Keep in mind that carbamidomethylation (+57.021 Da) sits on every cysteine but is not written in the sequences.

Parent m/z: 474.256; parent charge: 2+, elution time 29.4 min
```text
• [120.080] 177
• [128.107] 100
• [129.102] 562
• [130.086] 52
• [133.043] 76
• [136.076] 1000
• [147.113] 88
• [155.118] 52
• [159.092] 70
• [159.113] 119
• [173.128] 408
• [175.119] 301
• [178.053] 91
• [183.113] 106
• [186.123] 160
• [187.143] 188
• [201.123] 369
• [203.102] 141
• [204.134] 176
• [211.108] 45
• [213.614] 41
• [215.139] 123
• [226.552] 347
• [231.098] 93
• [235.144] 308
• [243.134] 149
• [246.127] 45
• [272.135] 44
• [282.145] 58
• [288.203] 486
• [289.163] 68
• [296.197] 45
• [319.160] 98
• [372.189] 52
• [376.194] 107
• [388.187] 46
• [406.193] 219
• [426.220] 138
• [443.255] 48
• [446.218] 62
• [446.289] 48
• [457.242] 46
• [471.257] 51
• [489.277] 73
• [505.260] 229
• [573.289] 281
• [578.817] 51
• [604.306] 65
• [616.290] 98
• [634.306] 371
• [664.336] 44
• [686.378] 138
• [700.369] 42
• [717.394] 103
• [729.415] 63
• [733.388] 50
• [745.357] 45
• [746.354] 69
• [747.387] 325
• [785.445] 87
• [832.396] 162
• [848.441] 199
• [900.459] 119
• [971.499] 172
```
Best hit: VTIEVSDGK (99%)
Elemental formula: C40H70N10O16 | Calculated monoisotopic mass: 946.4971 Da | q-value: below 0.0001 | Protein match: Uncharacterized protein (Ferpe_1343, H9UD27) | Residues: 281-289 | Precursor neutral mass: 946.497 Da | Peptide ends: one end was not made by the enzyme | Stretches of unproven order: none
Assignments: 147.11 y1 | 204.13 y2 | 319.16 y3 | 406.19 y4 | 505.26 y5 | 634.31 y6 | 747.39 y7 | 848.44 y8 | 201.12 b2 | 443.26 b4 | 129.10 y1-H2O | 130.09 y1-NH3 | 186.12 y2-H2O | 388.19 y4-H2O | 616.29 y6-H2O | 183.11 b2-H2O | 296.20 b3-H2O | 173.13 a2

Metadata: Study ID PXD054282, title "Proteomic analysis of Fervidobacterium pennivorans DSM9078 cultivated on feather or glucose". Material from Fervidobacterium pennivorans DSM 9078 was analysed. Protease: trypsin. MS/MS acquired on Orbitrap Exploris 480.